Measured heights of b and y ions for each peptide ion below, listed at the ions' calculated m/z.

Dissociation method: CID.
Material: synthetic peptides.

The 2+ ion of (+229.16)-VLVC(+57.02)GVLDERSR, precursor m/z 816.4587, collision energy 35
262.151	5 y2;
329.239	13 b1;
418.252	7 y3;
442.323	20 b2;
541.391	18 b3;
546.267	3 y9 2+;
547.295	49 y4;
595.801	3 y10 2+;
652.343	5 y11 2+;
662.322	5 y5;
685.887	9 b10 2+;
701.422	12 b4;
729.403	29 b11 2+;
758.443	16 b5;
775.406	7 y6;
857.512	15 b6;
874.474	3 y7;
931.496	4 y8;
970.596	12 b7;
1085.623	100 b8;
1091.526	5 y9;
1190.595	2 y10;
1214.665	11 b9;
1303.679	4 y11;
1370.766	3 b10;
1457.798	8 b11

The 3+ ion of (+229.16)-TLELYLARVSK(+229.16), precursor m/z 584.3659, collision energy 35
331.218	16 b1;
376.276	32 y1;
395.261	5 y5 2+;
444.302	16 b2;
451.803	5 y6 2+;
463.308	100 y2;
533.335	16 y7 2+;
562.376	95 y3;
573.345	63 b3;
589.877	58 y8 2+;
595.361	21 b8 2+;
644.895	11 b9 2+;
654.398	32 y9 2+;
686.429	63 b4;
688.411	16 b10 2+;
710.940	74 y10 2+;
789.514	63 y5;
849.492	79 b5;
962.576	21 b6;
1033.613	11 b7

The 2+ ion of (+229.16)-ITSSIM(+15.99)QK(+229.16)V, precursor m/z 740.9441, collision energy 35
343.254	57 b1;
375.723	2 y4 2+;
432.265	25 y5 2+;
444.302	23 b2;
475.344	12 y2;
475.781	2 y6 2+;
531.334	17 b3;
569.821	1 y8 2+;
603.403	16 y3;
618.366	24 b4;
682.405	100 b8 2+;
731.450	42 b5;
750.438	8 y4;
863.522	9 y5;
878.485	11 b6;
950.554	13 y6;
1006.544	5 b7;
1037.586	18 y7;
1138.634	46 y8

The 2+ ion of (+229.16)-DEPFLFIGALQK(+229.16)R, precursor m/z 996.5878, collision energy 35
345.197	19 b1;
474.240	29 b2;
532.377	3 y2;
571.292	4 b3;
581.369	2 y8 2+;
637.911	3 y9 2+;
660.435	5 y3;
711.445	2 y10 2+;
718.361	21 b4;
759.972	53 y11 2+;
773.519	7 y4;
824.493	100 y12 2+;
831.445	25 b5;
844.557	6 y5;
901.578	41 y6;
909.532	14 b12 2+;
978.513	25 b6;
1014.662	22 y7;
1091.597	15 b7;
1148.619	6 b8;
1161.731	34 y8;
1219.656	6 b9;
1274.815	11 y9;
1332.740	4 b10;
1421.883	4 y10;
1460.799	3 b11;
1518.936	48 y11;
1647.978	12 y12;
1818.057	6 b12

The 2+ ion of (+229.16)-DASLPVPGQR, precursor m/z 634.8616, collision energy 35
303.178	1 y2;
345.197	35 b1;
360.199	1 y3;
416.234	17 b2;
427.248	1 y8 2+;
457.252	45 y4;
462.767	2 y9 2+;
503.266	45 b3;
556.320	5 y5;
616.350	72 b4;
653.373	82 y6;
713.403	23 b5;
766.457	18 y7;
812.472	100 b6;
853.489	29 y8;
924.526	45 y9;
966.546	2 b8;
1094.604	12 b9

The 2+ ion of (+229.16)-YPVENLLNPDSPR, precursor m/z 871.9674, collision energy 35
272.172	1 y2;
359.204	41 y3;
393.234	38 b1;
490.286	2 b2;
571.283	16 y5;
589.355	5 b3;
675.854	2 y12 2+;
685.326	12 y6;
718.397	17 b4;
798.410	8 y7;
832.440	9 b5;
911.495	5 y8;
945.524	10 b6;
1025.537	16 y9;
1058.608	18 b7;
1154.580	9 y10;
1172.651	30 b8;
1253.648	3 y11;
1269.704	1 b9;
1350.701	100 y12;
1384.731	42 b10;
1471.763	3 b11;
1568.816	1 b12